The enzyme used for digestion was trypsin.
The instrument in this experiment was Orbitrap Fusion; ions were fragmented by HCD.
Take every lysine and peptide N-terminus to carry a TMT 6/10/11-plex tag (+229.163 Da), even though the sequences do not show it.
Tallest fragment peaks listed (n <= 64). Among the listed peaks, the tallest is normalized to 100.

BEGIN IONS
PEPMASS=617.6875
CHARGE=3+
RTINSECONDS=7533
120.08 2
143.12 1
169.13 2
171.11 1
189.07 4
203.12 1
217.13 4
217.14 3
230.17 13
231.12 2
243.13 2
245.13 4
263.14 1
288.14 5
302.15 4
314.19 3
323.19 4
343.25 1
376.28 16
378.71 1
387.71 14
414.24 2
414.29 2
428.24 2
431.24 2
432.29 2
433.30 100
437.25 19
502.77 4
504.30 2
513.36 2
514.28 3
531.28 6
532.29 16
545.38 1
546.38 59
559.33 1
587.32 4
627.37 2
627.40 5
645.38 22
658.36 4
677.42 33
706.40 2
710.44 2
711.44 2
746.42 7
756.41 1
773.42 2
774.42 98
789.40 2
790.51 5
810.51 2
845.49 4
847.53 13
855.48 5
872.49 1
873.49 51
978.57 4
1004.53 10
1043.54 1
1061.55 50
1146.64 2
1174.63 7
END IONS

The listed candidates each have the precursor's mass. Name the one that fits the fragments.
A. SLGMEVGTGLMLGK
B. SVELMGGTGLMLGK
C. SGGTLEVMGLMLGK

Option C: SGGTLEVMGLMLGK. Matching b and y ions: 9 for A, 9 for B and 15 for C.

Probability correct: 99%
Labelled peaks:
ion	m/z
int(GL-CO)	143.12
int(GL)	171.11
int(MG)	189.07
int(VM-CO)	203.12
whole tag	230.17
int(VM)	231.12
int(LE)	243.13
int(VMG)	288.14
int(MGL)	302.15
y1+	376.28
b3+	431.24
y2+	433.30
a4+	504.30
b4-H2O+	514.28
b4+	532.29
y3+	546.38
b5-H2O+	627.37
b5+	645.38
y4+	677.42
a6+	746.42
b6-H2O+	756.41
b6+	774.42
y5+	790.51
a7+	845.49
y6+	847.53
b7-H2O+	855.48
b7+	873.49
y7+	978.57
b8+	1004.53
b9-H2O+	1043.54
b9+	1061.55
a10+	1146.64
b10+	1174.63